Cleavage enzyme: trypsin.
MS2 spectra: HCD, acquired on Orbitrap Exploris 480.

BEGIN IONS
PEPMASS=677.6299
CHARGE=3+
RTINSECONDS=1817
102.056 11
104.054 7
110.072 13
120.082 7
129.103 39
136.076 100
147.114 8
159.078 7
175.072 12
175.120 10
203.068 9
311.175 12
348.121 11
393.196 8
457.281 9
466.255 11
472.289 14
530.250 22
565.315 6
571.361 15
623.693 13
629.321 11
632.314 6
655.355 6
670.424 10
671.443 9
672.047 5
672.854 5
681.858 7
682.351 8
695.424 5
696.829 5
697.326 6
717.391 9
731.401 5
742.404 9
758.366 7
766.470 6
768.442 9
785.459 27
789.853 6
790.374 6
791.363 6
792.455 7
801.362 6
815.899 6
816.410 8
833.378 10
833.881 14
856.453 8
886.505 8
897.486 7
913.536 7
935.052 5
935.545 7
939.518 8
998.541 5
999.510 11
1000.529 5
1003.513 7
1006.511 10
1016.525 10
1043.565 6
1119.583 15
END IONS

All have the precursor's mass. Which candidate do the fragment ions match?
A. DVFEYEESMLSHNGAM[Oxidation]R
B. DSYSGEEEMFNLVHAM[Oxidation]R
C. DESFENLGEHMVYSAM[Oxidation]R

Option B, DSYSGEEEMFNLVHAM[Oxidation]R.

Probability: 0.99
Annotation: 102.056 imm(E) | 104.054 imm(M) | 110.072 imm(H) | 120.082 imm(F) | 136.076 imm(Y) | 175.072 a2 | 175.120 y1 | 203.068 b2 | 348.121 b3-H2O | 393.196 y3 | 466.255 y4-CH4SO | 530.250 y4 | 629.321 y5 | 632.314 y10++ | 696.829 y11++ | 697.326 y11++ iso1 | 742.404 y6 | 789.853 y13++ | 792.455 y7-CH4SO | 833.378 y14++ | 833.881 y14++ iso1 | 856.453 y7 | 939.518 y8-CH4SO | 1003.513 y8